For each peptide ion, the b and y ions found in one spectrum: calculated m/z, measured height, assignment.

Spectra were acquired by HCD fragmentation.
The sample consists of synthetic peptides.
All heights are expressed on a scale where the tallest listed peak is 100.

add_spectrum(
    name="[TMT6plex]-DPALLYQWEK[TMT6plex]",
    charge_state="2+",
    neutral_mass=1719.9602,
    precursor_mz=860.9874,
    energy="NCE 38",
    mzs=np.array([345.197,376.276,442.250,505.318,513.287,626.371,688.892,691.398,739.455,819.456,902.518,982.520,1030.577,1095.604,1208.688,1216.656,1279.725,1345.699,1376.778]),
    intensities=np.array([100,36,7,20,25,34,2,25,26,14,10,17,8,8,3,1,1,1,10]),
    label=["b1","y1","b2","y2","b3","b4","y9^2","y3","b5","y4","b6","y5","b7","y6","y7","b8","y8","b9","y9"]
)

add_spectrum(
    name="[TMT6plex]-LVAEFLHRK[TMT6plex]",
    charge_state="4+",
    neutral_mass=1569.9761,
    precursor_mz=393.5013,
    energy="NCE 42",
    mzs=np.array([266.692,335.222,343.254,376.276,391.764,442.323,465.298,513.360,529.819,532.377,565.338,642.402]),
    intensities=np.array([3,14,100,20,15,53,15,19,8,1,4,6]),
    label=["y2^2","y3^2","b1","y1","y4^2","b2","y5^2","b3","y6^2","y2","y7^2","b4"]
)

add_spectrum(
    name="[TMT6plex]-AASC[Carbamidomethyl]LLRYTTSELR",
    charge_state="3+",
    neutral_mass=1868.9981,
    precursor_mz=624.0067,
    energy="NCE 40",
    mzs=np.array([175.119,288.203,301.207,372.244,417.246,459.276,501.292,504.278,513.272,569.814,582.823,605.325,619.307,626.356,633.347,683.871,706.373,727.387,732.391,749.888,785.406,791.908,845.475,848.451,869.436]),
    intensities=np.array([71,100,14,12,3,17,14,8,2,2,3,14,50,2,5,9,27,17,39,3,7,49,13,11,39]),
    label=["y1","y2","b1","b2","y3","b3","b7^2","y4","y8^2","y9^2","b8^2","y5","b4","y10^2","b9^2","b10^2","y6","b11^2","b5","y12^2","y13^2","b12^2","b6","b13^2","y7"]
)

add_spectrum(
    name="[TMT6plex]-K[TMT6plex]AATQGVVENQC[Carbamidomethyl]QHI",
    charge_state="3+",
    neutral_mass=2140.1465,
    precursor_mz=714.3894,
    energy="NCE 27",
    mzs=np.array([269.161,294.218,365.255,397.219,415.779,479.808,508.319,557.250,557.853,607.387,671.908,685.309,728.930,792.959,799.352,872.974,928.394,937.004,1027.463,1183.552]),
    intensities=np.array([81,7,11,9,22,28,31,15,100,74,67,7,35,50,20,24,17,93,26,15]),
    label=["y2","b1^2","b3^2","y3","b4^2","b5^2","b6^2","y4","b7^2","b8^2","b9^2","y5","b10^2","b11^2","y6","b12^2","y7","b13^2","y8","y10"]
)

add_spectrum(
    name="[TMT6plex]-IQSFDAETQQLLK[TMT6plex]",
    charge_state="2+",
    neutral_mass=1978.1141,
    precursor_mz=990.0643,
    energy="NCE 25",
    mzs=np.array([343.254,376.276,820.440,1159.688]),
    intensities=np.array([33,67,100,67]),
    label=["b1","y1","b5","y8"]
)

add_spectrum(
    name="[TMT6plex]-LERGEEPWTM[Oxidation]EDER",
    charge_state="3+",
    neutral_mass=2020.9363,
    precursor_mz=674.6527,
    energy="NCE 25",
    mzs=np.array([175.119,304.162,314.703,407.735,419.188,472.256,540.227,613.822,664.346,737.864,796.314,802.385,859.898,924.420,943.505,1079.446]),
    intensities=np.array([7,76,2,4,2,22,3,3,2,1,2,4,100,8,2,9]),
    label=["y1","y2","b3^2","b5^2","y3","b6^2","y8^2","b8^2","b9^2","b10^2","y6","b11^2","b12^2","b13^2","b6","y8"]
)

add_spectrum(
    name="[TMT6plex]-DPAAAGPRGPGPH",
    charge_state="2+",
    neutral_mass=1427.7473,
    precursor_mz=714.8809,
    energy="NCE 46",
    mzs=np.array([156.077,253.130,310.151,345.197,407.204,442.250,464.225,483.272,513.287,584.324,637.346,655.361,712.383,717.379,774.401,916.475,1084.565]),
    intensities=np.array([36,17,10,100,21,5,21,7,12,16,6,15,12,6,5,5,46]),
    label=["y1","y2","y3","b1","y4","b2","y5","b8^2","b3","b4","b12^2","b5","b6","y7","y8","y10","y12"]
)

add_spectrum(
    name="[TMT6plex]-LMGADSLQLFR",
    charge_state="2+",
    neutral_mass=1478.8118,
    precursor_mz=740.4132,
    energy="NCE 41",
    mzs=np.array([175.119,322.187,343.254,435.271,474.295,531.316,563.330,602.353,676.414,717.380,763.446,804.412,878.473,917.496,949.510,1006.532,1045.555,1137.572,1158.639]),
    intensities=np.array([75,15,66,12,26,22,8,19,8,75,100,71,7,30,4,22,24,30,3]),
    label=["y1","y2","b1","y3","b2","b3","y4","b4","y5","b5","y6","b6","y7","b7","y8","y9","b8","y10","b9"]
)

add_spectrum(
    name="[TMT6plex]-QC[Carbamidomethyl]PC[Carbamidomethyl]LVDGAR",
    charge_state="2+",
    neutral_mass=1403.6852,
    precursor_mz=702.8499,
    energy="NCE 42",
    mzs=np.array([175.119,246.156,303.178,358.229,418.204,517.273,518.259,630.357,775.343,790.388,887.440,888.427,987.495,1047.471,1102.522,1159.544]),
    intensities=np.array([41,3,100,28,5,3,27,2,13,2,9,10,2,5,2,1]),
    label=["y1","y2","y3","b1","y4","y5","b2","y6","b4","y7","y8","b5","b6","y9","b7","b8"]
)

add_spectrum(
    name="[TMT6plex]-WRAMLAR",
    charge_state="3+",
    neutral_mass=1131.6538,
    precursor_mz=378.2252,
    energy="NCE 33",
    mzs=np.array([175.119,180.124,246.156,286.679,322.198,359.240,387.718,416.250,444.260,479.778,490.281,561.318,774.428,887.512]),
    intensities=np.array([91,4,52,46,10,94,34,27,51,50,100,61,6,4]),
    label=["y1","y3^2","y2","b2^2","b3^2","y3","b4^2","b1","b5^2","b6^2","y4","y5","b4","b5"]
)

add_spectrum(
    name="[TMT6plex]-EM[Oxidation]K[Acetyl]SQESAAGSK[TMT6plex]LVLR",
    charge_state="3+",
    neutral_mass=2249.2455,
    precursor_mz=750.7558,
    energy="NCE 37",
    mzs=np.array([175.119,288.203,338.681,359.213,382.197,387.271,429.310,472.826,500.355,501.337,506.248,510.747,536.856,572.374,615.890,676.354,680.411,744.441,763.386,787.957,857.613,873.010,875.956,891.444,932.498,944.645,1001.667,1020.487,1038.574,1072.704,1143.741,1230.773,1359.816,1487.874,1574.906]),
    intensities=np.array([100,14,12,65,11,12,10,5,12,17,11,13,24,20,60,29,18,33,18,34,5,27,7,12,9,8,36,6,8,27,22,27,7,5,7]),
    label=["y1","y2","b3^2","b1","b4^2","y3","y5^2","y6^2","y4","y7^2","b2","b6^2","y8^2","y9^2","y10^2","b3","y11^2","y12^2","b4","y13^2","y5","y14^2","b12^2","b5","b13^2","y6","y7","b6","b15^2","y8","y9","y10","y11","y12","y13"]
)

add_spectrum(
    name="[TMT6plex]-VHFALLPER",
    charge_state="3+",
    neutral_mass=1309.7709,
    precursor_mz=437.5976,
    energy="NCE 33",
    mzs=np.array([175.119,201.111,233.652,257.653,304.162,307.187,329.239,342.705,399.247,401.214,466.298,514.298,613.366,627.382,684.403,698.420,797.487,845.488]),
    intensities=np.array([32,7,32,1,4,62,37,66,8,69,100,24,6,30,12,21,4,3]),
    label=["y1","y3^2","b2^2","y4^2","y2","b3^2","b1","b4^2","b5^2","y3","b2","y4","b3","y5","b4","y6","b5","y7"]
)